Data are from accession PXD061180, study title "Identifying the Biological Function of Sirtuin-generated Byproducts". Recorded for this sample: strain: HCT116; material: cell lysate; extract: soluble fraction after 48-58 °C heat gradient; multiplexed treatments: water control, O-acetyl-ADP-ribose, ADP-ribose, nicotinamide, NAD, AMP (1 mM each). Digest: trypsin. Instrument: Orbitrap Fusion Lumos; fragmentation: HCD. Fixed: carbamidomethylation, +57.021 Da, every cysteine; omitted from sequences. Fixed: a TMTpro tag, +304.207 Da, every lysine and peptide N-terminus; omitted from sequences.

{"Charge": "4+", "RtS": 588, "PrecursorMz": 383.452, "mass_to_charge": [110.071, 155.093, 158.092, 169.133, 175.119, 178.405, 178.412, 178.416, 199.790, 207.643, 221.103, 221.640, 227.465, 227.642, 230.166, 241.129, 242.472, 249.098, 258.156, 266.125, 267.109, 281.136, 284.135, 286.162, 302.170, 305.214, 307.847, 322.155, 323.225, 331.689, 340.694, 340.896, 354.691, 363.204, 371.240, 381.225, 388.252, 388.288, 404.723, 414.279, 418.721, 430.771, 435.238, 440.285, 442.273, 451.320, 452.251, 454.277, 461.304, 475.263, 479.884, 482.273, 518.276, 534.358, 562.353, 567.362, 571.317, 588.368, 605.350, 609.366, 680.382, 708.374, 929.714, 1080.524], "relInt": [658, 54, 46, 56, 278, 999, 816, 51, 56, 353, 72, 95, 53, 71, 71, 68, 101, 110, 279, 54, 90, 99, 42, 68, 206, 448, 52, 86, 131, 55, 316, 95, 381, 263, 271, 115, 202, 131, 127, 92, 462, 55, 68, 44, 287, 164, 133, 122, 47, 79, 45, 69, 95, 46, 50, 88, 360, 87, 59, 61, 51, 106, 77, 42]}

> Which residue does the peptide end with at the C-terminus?
Arginine, i.e. R.

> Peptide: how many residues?
9 amino acid residues.

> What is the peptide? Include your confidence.
HEHQLM(ox)LM(ox)R (almost certain)

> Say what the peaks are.
110.07 (imm(H)) | 418.72 (b4++) | 305.21 (intact tag) | 354.69 (b3++) | 571.32 (b2) | 442.27 (b1) | 258.16 (y2-CH4SO) | 175.12 (y1) | 371.24 (y3-CH4SO) | 708.37 (b3) | 221.64 (b1++) | 518.28 (y4-CH4SO) | 414.28 (a1) | 322.16 (y2) | 475.26 (b5++) | 435.24 (y3) | 286.16 (b2++) | 680.38 (a3) | 158.09 (y1-NH3)

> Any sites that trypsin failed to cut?
Count: 0.